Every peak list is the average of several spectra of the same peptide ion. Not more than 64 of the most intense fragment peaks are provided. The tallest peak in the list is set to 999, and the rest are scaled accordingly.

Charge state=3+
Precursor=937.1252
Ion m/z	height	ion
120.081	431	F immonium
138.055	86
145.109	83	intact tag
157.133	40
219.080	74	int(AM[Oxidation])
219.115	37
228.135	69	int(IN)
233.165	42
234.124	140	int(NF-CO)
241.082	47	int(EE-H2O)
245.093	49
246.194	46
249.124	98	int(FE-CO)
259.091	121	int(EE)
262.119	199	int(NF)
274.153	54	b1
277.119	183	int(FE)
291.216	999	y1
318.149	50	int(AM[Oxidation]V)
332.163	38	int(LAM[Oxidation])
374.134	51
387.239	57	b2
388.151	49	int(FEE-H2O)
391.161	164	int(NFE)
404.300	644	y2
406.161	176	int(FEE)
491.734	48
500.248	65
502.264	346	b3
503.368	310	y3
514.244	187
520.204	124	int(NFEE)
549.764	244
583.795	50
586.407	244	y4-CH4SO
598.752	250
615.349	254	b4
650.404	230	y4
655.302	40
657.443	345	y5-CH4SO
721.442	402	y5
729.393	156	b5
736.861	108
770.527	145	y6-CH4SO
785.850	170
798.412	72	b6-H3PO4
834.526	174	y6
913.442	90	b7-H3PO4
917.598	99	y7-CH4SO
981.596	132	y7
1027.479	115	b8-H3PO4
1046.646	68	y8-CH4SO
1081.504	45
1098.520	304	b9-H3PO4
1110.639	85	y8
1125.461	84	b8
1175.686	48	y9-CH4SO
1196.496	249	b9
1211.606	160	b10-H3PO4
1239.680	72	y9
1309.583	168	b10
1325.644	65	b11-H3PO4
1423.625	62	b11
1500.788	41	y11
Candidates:
1. [iTRAQ4plex]-ELDINS[Phospho]DNAINFEEFLAM[Oxidation]VIK[iTRAQ4plex] (99%)
Modified residues: an iTRAQ 4-plex tag on the N-terminus, phosphorylation on S6, oxidation on M18 and an iTRAQ 4-plex tag on K21; Chemical formula: C116[13C]6H194N27[15N]2O42PS; Theoretical neutral mass: 2808.3536 Da; Intensity explained: 84%; Bond coverage: 18 of 20; Protein match: Protein S100-A8 (S100a8, P27005); Protein positions: 57-77; Order not shown by the fragments: S6-N8

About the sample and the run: Biological source: Mus musculus. Dissociation method: HCD.